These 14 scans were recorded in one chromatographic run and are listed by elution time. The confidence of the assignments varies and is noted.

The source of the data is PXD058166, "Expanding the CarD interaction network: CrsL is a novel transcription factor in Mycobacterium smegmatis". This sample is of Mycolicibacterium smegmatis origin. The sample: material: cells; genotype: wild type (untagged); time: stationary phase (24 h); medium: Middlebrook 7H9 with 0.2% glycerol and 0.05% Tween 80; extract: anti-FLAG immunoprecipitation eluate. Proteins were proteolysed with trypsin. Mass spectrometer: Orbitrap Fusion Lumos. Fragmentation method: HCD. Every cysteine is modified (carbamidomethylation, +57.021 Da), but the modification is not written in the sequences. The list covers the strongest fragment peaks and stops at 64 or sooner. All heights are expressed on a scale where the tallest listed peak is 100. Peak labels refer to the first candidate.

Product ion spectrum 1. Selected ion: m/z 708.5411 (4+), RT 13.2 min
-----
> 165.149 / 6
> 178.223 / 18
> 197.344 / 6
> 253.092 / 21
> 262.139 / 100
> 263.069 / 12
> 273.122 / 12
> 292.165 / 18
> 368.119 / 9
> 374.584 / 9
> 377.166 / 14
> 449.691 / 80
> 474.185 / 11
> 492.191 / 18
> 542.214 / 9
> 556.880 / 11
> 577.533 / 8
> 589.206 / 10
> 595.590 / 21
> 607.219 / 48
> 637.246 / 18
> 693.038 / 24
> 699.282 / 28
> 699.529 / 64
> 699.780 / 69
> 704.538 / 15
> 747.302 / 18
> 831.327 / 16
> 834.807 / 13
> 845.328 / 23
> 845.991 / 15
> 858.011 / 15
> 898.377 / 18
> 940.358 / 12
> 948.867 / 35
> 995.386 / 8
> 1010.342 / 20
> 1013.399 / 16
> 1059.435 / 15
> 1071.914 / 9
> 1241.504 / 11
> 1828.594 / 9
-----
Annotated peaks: none
Proposed sequence: no reliable match

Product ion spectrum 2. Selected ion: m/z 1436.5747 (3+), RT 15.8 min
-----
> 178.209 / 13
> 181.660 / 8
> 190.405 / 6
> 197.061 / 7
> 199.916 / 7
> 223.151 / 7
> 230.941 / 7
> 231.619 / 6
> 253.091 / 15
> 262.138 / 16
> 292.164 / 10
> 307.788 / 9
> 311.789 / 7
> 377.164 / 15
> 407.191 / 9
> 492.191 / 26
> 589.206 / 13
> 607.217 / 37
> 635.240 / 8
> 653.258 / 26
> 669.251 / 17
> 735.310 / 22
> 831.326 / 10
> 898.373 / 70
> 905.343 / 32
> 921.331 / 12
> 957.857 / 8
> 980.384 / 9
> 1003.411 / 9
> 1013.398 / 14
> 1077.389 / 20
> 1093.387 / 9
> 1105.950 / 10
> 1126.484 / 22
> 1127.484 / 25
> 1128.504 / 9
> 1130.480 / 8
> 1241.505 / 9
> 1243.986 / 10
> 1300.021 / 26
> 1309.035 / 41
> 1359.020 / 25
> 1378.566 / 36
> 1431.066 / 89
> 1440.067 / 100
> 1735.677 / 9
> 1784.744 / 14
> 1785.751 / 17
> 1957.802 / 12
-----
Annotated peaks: none
Proposed sequence: none found

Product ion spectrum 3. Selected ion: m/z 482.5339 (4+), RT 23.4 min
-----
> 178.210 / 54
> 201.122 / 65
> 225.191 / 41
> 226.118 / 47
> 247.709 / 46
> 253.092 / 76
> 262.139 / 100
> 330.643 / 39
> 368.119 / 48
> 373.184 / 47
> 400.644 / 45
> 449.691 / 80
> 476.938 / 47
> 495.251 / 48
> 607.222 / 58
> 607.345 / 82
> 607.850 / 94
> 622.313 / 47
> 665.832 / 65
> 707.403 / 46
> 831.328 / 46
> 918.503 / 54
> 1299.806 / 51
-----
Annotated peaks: none
Proposed sequence: unassigned

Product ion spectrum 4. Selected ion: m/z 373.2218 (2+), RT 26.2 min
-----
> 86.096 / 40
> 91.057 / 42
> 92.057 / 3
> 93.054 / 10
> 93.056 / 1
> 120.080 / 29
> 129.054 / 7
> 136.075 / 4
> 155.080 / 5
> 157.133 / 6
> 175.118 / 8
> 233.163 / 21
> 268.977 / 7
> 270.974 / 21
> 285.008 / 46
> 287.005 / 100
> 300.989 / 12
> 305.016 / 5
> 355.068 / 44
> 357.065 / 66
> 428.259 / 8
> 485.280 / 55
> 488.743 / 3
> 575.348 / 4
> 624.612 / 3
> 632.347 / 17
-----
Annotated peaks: y(1) = 175.118, y(4) = 428.259, y(5) = 485.280, y(6) = 632.347, a(2) = 233.163, Imm-L/I = 86.096, Imm-F = 120.080
Proposed sequence: IFGPVGR
Match confidence: strong, 85%
Other possibilities: none of these [very weak, 15%]

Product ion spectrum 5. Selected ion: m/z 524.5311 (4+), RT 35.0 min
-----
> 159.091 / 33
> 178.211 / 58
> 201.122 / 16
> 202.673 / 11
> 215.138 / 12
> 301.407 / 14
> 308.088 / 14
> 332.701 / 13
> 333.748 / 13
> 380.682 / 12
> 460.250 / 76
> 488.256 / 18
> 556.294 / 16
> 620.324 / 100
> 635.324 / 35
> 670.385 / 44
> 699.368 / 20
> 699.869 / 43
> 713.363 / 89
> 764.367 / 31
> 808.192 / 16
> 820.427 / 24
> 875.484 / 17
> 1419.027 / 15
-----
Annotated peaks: y(4) = 460.250, y(6) = 670.385, b(10)^2 = 556.294, b(11)^2 = 620.324, b(12)^2 = 713.363, Imm-W = 159.091
Proposed sequence: DRVVAVRDEAQWPLPSTR
Match confidence: weak, 60%
Other possibilities: none of these [weak, 40%]

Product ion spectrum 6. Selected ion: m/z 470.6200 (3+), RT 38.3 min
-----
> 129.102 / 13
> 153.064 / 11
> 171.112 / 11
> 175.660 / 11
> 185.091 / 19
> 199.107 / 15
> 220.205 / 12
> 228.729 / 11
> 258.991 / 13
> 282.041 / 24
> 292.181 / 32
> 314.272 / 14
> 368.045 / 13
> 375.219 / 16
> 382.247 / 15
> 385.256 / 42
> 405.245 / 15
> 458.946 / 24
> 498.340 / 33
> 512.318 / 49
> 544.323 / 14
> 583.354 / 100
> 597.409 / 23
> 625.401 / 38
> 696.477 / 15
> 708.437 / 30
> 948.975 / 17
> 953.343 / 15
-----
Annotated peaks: y(3) = 385.256, y(5) = 583.354, y(5)^2 = 292.181, b(4) = 512.318, b(5) = 625.401, b(6)-H2O = 708.437, b(7)-H2O^2 = 405.245, a(5) = 597.409, int(TP-CO) = 171.112, int(TP) = 199.107
Proposed sequence: RLLELTTPTPLR
Match confidence: strong, 90%

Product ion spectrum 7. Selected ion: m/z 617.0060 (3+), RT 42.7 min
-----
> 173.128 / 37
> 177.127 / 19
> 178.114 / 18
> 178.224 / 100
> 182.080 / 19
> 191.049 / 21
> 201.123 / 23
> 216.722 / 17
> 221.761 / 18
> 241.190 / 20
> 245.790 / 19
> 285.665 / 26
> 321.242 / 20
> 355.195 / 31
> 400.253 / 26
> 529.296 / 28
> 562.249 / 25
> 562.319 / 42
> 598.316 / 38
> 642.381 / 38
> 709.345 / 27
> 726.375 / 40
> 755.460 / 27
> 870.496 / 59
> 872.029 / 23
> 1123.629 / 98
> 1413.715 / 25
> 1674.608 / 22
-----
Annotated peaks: none
Proposed sequence: unidentified

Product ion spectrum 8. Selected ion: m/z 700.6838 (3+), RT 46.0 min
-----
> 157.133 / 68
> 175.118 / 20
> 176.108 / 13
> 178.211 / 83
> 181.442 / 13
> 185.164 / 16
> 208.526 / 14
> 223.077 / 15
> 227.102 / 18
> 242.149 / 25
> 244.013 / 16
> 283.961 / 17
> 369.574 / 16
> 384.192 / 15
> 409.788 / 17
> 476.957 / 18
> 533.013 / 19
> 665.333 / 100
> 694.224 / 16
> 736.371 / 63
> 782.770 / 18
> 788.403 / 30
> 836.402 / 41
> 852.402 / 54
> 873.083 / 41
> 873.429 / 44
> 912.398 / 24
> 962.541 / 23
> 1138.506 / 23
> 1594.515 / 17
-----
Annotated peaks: y(1) = 175.118, y(6) = 665.333, y(7) = 736.371, y(9) = 962.541, b(9) = 912.398, b(11) = 1138.506, int(LAG) = 242.149
Proposed sequence: SALAQDPDNPELLAGYAQAR
Match confidence: strong, 90%

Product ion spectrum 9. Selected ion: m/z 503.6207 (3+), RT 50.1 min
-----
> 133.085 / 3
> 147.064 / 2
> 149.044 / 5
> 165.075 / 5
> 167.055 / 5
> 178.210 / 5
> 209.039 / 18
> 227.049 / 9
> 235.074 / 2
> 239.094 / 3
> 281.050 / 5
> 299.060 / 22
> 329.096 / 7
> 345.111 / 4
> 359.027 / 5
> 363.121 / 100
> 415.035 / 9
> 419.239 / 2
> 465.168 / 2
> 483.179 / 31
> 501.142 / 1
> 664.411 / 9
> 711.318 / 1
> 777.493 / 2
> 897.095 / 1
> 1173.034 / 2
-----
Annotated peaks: y(6) = 664.411, y(7) = 777.493
Proposed sequence: ELFNDILPAHIVK
Match confidence: weak, 60%
Other possibilities: none of these [weak, 40%]

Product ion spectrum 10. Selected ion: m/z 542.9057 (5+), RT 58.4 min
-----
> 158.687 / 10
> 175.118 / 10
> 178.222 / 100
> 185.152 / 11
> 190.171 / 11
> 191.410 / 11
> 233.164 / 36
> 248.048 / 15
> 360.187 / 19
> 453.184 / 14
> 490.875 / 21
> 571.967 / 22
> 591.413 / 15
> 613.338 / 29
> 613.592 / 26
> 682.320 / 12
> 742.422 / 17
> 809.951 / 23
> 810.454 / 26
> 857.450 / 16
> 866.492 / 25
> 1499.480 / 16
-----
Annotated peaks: none
Proposed sequence: none found

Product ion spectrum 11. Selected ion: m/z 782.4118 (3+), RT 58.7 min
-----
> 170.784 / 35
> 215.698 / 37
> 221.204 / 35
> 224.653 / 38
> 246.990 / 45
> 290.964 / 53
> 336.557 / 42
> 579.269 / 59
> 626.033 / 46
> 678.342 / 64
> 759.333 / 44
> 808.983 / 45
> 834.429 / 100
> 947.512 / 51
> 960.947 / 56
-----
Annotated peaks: y(7) = 579.269, y(8) = 678.342, y(10) = 834.429, y(11) = 947.512
Proposed sequence: ALEGVSISVDQGEILGVVGSSGSGK
Match confidence: weak, 60%
Other possibilities: none of these [weak, 40%]

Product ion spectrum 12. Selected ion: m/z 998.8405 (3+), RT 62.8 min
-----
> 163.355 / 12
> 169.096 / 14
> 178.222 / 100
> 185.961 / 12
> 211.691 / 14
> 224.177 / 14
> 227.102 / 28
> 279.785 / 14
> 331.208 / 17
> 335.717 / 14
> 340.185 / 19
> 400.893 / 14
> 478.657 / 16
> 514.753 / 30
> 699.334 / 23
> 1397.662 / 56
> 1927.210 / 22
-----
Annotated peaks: y(3) = 331.208, y(13) = 1397.662, y(13)^2 = 699.334, int(LPE) = 340.185
Proposed sequence: QTGAVTSNSTVVLPELPAGYADTYIDGVR
Match confidence: weak, 60%
Other possibilities: none of these [weak, 40%]

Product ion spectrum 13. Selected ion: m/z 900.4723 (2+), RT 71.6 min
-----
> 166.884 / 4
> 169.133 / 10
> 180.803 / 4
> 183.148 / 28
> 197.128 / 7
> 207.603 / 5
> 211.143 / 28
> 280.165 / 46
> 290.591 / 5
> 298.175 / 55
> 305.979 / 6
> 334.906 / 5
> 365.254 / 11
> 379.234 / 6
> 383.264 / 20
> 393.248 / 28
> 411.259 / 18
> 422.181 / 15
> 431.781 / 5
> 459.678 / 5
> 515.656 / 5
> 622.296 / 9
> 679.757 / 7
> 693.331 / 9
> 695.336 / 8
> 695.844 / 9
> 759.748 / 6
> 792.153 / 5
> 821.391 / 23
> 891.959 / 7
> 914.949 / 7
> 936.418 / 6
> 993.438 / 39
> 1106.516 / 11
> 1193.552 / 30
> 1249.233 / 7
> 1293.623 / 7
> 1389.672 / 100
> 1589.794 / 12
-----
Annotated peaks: none
Proposed sequence: not identified

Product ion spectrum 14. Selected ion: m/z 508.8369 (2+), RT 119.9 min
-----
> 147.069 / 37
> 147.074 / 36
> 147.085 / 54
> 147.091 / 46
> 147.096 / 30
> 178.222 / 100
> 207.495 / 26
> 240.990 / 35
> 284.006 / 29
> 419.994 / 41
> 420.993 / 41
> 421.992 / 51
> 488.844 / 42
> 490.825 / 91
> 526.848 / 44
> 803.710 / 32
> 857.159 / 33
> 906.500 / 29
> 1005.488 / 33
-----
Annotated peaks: none
Proposed sequence: no reliable match